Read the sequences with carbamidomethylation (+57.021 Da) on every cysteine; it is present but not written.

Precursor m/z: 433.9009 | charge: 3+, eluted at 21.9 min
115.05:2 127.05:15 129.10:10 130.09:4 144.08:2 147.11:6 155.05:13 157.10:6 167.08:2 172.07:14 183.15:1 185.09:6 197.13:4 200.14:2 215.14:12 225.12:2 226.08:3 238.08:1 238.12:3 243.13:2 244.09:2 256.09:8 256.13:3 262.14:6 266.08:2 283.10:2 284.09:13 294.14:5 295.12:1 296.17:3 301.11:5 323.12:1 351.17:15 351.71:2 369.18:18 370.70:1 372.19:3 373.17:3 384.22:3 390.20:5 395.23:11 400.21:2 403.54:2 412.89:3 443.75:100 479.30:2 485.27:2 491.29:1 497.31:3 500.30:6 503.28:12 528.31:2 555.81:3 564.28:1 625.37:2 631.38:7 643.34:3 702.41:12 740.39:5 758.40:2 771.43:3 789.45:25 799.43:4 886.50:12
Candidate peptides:
- GNELPSAKLQDK (99%)
Modified residues: none; Elemental formula: C55H94N16O20; Mass error: -1.7 ppm; Share of listed intensity explained: 76%; Bonds covered: 10 of 11; Stretches of unproven order: G1-N2
Peak identities: {"147.11": "y1", "262.14": "y2", "390.20": "y3", "503.28": "y4", "631.38": "y5", "702.41": "y6", "351.71": "y6 2+", "789.45": "y7", "395.23": "y7 2+", "886.50": "y8", "443.75": "y8 2+", "500.30": "y9 2+", "172.07": "b2", "301.11": "b3", "129.10": "y1-H2O", "130.09": "y1-NH3", "372.19": "y3-H2O", "373.17": "y3-NH3", "485.27": "y4-H2O", "771.43": "y7-H2O", "491.29": "y9-H2O 2+", "555.81": "y10-H2O 2+", "155.05": "b2-NH3", "283.10": "b3-H2O", "284.09": "b3-NH3", "144.08": "a2", "157.10": "int. PS-CO", "167.08": "int. PS-H2O", "185.09": "int. PS", "200.14": "int. AK", "215.14": "int. EL-CO", "225.12": "int. EL-H2O", "226.08": "int. NE-H2O", "238.12": "int. PSA-H2O", "243.13": "int. EL", "244.09": "int. NE", "256.13": "int. PSA", "384.22": "int. PSAK", "497.31": "int. PSAKL", "625.37": "int. PSAKLQ"}

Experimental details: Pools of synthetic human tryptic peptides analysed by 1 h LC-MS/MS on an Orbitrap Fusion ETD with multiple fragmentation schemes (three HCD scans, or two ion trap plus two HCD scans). The sample: run type: standard. Fragmented using HCD. Source: synthetic peptides.